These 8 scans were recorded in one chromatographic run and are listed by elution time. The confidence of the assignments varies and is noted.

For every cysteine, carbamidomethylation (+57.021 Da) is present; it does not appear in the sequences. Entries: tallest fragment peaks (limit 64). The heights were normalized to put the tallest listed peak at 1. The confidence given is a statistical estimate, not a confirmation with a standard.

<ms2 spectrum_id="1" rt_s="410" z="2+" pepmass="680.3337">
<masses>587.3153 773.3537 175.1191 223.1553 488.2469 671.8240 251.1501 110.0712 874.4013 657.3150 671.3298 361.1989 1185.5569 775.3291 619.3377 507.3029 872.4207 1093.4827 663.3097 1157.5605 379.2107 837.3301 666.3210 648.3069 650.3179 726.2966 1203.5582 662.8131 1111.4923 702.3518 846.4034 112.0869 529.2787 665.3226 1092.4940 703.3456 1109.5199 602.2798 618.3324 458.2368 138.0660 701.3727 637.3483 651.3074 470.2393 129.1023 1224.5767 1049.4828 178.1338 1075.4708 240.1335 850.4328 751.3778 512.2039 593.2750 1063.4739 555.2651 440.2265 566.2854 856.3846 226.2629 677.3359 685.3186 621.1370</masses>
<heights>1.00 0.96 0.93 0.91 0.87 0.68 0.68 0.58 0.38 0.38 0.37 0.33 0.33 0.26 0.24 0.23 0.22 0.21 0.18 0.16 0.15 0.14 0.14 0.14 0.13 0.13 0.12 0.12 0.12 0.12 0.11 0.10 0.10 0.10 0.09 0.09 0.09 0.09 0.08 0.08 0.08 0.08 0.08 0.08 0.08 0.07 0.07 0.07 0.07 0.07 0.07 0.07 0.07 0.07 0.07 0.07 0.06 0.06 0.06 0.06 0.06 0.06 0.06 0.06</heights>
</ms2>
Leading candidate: HIQKEDVPSER, carrying a sodium ion in place of a proton (+21.982 Da) at an undetermined site
Assignment confidence: 90%
Runners-up: nothing close
What each peak is:
immonium H: 110.0712
immonium R-NH3: 112.0869
y1: 175.1191
a2: 223.1553
b2: 251.1501
b3-H2O: 361.1989
b3: 379.2107
y4-H2O: 470.2393
y4: 488.2469
b4: 507.3029
y9++: 555.2651
y5: 587.3153
b10++: 593.2750
parent-H2O++: 671.3298
parent-NH3++: 671.8240
y6-NH3: 685.3186
y6: 702.3518
b6: 773.3537
b7: 872.4207
y9-NH3: 1092.4940
y9: 1109.5199
a10: 1157.5605
b10: 1185.5569

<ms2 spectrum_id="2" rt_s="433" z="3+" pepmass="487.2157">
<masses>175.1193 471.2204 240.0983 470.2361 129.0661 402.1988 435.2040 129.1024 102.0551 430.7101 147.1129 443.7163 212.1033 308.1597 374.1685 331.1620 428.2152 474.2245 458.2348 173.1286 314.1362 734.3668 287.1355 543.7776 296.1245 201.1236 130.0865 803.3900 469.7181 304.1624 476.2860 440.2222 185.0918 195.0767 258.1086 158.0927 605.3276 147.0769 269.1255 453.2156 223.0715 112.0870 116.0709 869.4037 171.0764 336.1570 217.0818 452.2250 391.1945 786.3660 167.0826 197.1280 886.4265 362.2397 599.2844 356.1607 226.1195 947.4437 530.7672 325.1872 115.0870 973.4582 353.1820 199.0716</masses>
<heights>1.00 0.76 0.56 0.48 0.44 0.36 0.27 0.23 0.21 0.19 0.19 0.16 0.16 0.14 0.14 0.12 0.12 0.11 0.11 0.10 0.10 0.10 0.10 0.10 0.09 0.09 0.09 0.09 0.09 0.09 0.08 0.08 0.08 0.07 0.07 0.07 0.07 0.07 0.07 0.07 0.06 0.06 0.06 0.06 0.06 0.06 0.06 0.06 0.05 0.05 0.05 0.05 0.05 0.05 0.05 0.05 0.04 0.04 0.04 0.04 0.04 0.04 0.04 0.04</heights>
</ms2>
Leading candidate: EQLSTS(+79.97)EENSKK
Assignment confidence: 85%
Runners-up: EQLS(+79.97)TSEENSKK (prob. 10%)
What each peak is (first sequence):
a1: 102.0551
y1-H2O: 129.1024
y1-NH3: 130.0865
y1: 147.1129
b2-H2O: 240.0983
b2: 258.1086
b3-H2O: 353.1820
y3: 362.2397
y7-H3PO4++: 402.1988
y4: 476.2860
y5: 605.3276
y6: 734.3668
y7-H3PO4: 803.3900

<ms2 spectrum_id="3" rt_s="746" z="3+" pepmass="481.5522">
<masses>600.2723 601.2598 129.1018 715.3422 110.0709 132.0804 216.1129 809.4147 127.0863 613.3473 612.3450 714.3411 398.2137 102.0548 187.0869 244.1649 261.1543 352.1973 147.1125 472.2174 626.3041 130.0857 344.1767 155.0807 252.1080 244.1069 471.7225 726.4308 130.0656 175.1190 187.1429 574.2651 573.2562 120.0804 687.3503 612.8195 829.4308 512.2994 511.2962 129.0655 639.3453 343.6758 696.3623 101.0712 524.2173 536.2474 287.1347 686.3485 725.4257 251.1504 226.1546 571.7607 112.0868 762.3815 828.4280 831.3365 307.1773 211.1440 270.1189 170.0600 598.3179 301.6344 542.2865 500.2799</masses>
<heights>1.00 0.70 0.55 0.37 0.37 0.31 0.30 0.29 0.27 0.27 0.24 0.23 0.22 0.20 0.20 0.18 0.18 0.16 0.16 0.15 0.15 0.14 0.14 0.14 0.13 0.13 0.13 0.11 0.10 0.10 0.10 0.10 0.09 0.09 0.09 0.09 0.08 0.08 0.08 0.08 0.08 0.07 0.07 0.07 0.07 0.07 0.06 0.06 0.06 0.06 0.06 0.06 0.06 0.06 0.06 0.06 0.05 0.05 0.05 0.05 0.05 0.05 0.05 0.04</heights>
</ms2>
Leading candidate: GWGAQ(+0.98)CRPCPPR
Assignment confidence: 90%
Runners-up: nothing close
What each peak is:
immonium R-NH3: 112.0868
y1: 175.1190
a2: 216.1129
b2: 244.1069
y3-NH3: 352.1973
y7++: 471.7225
y8++: 536.2474
y9++: 571.7607
y10++: 600.2723
y5: 626.3041

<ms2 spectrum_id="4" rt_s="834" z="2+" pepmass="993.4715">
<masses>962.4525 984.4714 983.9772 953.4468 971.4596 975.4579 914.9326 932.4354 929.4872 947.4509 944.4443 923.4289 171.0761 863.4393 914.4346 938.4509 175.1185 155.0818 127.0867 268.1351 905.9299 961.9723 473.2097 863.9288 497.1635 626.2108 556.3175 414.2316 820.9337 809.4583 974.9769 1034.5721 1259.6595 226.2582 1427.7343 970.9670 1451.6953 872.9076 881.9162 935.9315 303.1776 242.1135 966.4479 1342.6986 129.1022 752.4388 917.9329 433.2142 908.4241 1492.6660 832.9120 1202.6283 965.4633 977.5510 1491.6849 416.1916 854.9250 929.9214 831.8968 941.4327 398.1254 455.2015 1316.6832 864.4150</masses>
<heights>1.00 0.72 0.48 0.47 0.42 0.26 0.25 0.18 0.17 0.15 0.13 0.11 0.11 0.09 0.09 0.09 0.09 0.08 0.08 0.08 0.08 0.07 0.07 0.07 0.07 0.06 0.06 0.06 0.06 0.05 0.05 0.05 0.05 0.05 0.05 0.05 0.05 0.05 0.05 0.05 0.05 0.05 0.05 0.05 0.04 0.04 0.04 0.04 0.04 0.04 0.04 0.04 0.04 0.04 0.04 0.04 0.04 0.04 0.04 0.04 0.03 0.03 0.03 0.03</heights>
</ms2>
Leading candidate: SGDRGETGPAGPAGPVGPVGAR with an aluminium ion in place of three protons (+23.958 Da); the site is not settled
Assignment confidence: 75%
Runners-up: nothing close
What each peak is:
y1: 175.1185
y3: 303.1776
b4: 416.1916
b5-H2O: 455.2015
b5: 473.2097
y6: 556.3175
b6: 626.2108
y8: 752.4388
y9: 809.4583
y19-H2O++: 854.9250
y19++: 863.9288
y21-NH3++: 941.4327
y11: 977.5510
parent-H2O++: 984.4714
y12: 1034.5721

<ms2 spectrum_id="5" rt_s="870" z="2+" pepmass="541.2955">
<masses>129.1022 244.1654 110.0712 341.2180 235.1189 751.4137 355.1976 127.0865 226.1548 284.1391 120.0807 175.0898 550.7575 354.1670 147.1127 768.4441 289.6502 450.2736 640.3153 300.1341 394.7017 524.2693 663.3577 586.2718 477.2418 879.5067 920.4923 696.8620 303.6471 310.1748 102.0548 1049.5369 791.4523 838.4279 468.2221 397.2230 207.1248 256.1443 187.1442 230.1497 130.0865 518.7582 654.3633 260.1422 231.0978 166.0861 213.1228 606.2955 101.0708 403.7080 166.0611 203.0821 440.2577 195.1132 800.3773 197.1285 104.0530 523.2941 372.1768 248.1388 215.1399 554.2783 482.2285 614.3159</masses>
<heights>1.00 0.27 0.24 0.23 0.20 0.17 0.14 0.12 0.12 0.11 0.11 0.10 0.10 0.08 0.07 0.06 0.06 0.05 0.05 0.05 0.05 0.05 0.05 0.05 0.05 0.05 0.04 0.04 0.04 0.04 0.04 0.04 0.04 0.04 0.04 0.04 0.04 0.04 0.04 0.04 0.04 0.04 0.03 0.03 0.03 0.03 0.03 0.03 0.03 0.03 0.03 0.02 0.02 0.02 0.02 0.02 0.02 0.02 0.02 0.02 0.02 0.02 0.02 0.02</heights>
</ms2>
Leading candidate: AMKPWIQ(-17.03)PK
Assignment confidence: 70%
Runners-up: nothing close
What each peak is:
immonium M: 104.0530
y1-H2O: 129.1022
y1-NH3: 130.0865
y1: 147.1127
a2: 175.0898
b2: 203.0821
y2-H2O: 226.1548
y2: 244.1654
y3: 355.1976
int. PWI: 397.2230
y7++: 440.2577
y4-H2O: 450.2736
b5: 614.3159
y5: 654.3633
y6: 751.4137
b7: 838.4279
y7: 879.5067

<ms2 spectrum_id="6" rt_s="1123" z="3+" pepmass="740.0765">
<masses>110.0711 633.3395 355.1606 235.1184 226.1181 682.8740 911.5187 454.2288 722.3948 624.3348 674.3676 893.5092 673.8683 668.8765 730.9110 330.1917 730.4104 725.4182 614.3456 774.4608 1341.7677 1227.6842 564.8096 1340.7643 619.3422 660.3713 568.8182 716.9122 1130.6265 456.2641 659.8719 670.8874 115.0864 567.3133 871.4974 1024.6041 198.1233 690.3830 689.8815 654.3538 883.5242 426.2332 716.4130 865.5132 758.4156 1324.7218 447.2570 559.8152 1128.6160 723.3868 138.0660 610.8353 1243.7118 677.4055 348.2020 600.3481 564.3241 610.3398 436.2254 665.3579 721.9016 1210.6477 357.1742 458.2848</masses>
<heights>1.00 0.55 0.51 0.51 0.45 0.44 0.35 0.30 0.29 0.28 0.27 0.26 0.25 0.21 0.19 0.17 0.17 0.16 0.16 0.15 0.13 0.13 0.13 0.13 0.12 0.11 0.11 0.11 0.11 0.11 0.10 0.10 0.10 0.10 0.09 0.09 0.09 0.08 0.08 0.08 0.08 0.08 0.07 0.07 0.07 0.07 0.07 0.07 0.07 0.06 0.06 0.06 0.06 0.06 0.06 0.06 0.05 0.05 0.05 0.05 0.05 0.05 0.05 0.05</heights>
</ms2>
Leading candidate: unidentified

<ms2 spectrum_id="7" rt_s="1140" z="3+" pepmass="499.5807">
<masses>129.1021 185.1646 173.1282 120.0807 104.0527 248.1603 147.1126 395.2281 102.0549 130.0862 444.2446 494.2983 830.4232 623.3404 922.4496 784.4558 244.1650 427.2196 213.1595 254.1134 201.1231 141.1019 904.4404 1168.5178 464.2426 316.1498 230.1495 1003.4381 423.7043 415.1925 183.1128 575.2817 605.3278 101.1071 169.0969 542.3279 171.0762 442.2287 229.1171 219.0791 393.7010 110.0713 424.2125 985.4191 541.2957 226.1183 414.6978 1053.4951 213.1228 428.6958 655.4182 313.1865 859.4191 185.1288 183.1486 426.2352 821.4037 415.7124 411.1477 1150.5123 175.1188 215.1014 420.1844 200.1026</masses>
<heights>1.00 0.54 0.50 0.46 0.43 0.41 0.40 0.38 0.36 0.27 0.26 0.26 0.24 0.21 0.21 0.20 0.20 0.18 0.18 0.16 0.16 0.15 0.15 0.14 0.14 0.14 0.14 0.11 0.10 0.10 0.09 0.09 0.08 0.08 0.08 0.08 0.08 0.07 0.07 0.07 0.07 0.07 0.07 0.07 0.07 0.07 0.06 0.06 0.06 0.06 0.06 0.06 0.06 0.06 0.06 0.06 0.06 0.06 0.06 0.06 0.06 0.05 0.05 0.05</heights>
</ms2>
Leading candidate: KTVDMES(-18.01)TEVFTK
Assignment confidence: 35%
Runners-up: KTVDMEST(-18.01)EVFTK (prob. 30%); KTVDME(-18.01)STEVFTK (prob. 25%)
What each peak is (first sequence):
a1: 101.1071
immonium E: 102.0549
immonium M: 104.0527
immonium F: 120.0807
y1-H2O: 129.1021
y1-NH3: 130.0862
y1: 147.1126
int. S(-18.01)T: 171.0762
int. TV-CO: 173.1282
int. TV-H2O: 183.1128
int. TV: 201.1231
b2-NH3: 213.1228
int. VD: 215.1014
int. EV: 229.1171
b2: 230.1495
y2: 248.1603
int. TVD: 316.1498
y3: 395.2281
b4-H2O: 426.2352
b4-NH3: 427.2196
b8-H2O++: 428.6958
b4: 444.2446
y4: 494.2983
b5: 575.2817
y5-H2O: 605.3278
y5: 623.3404
y8-H2O: 904.4404
y8: 922.4496
b9-H2O: 985.4191
b9: 1003.4381
y9: 1053.4951
y10-H2O: 1150.5123
y10: 1168.5178

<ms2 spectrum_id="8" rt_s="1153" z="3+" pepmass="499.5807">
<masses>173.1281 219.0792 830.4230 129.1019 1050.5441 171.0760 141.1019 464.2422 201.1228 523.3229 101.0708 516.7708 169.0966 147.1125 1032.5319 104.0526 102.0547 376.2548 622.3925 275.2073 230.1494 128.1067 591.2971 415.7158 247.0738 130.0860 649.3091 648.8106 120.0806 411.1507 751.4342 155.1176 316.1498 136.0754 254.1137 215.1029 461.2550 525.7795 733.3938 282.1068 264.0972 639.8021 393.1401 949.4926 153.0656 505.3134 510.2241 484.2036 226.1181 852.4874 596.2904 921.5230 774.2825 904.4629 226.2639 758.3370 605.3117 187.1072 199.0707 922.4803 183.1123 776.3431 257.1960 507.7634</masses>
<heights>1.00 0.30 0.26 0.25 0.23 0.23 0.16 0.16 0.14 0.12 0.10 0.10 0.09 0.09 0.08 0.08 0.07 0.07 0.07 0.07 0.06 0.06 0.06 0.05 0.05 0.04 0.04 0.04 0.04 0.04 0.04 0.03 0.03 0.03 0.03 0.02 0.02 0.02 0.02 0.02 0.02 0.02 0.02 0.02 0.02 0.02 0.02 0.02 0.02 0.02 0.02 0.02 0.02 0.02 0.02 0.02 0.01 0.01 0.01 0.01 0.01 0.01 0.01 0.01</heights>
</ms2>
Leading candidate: TVDMES(-18.01)TEVFTKK
Assignment confidence: 75%
Runners-up: TVDMEST(-18.01)EVFTKK (prob. 10%); TVDME(-18.01)STEVFTKK (prob. 5%)
What each peak is (first sequence):
immonium E: 102.0547
immonium M: 104.0526
immonium F: 120.0806
y1-H2O: 129.1019
y1-NH3: 130.0860
y1: 147.1125
int. S(-18.01)T-H2O: 153.0656
int. S(-18.01)T: 171.0760
a2: 173.1281
b2-H2O: 183.1123
int. VD-CO: 187.1072
int. ES(-18.01): 199.0707
b2: 201.1228
int. VD: 215.1029
int. DM-CO: 219.0792
int. TK: 230.1494
int. DM: 247.0738
y2-H2O: 257.1960
y2: 275.2073
b3: 316.1498
y3: 376.2548
y8++: 461.2550
y4-H2O: 505.3134
y9-H2O++: 516.7708
y4: 523.3229
y9++: 525.7795
y10++: 591.2971
y5: 622.3925
y11-H2O++: 639.8021
y11++: 648.8106
y11++ M+1: 649.3091
y6: 751.4342
y7: 852.4874
y9-H2O: 1032.5319
y9: 1050.5441

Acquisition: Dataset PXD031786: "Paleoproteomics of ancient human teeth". Species: Homo sapiens. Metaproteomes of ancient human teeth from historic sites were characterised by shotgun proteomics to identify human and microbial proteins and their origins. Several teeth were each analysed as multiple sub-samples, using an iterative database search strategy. Sample conditions: material: ancient tooth. Proteolytic enzyme: trypsin. Acquisition instrument: Orbitrap Exploris 480.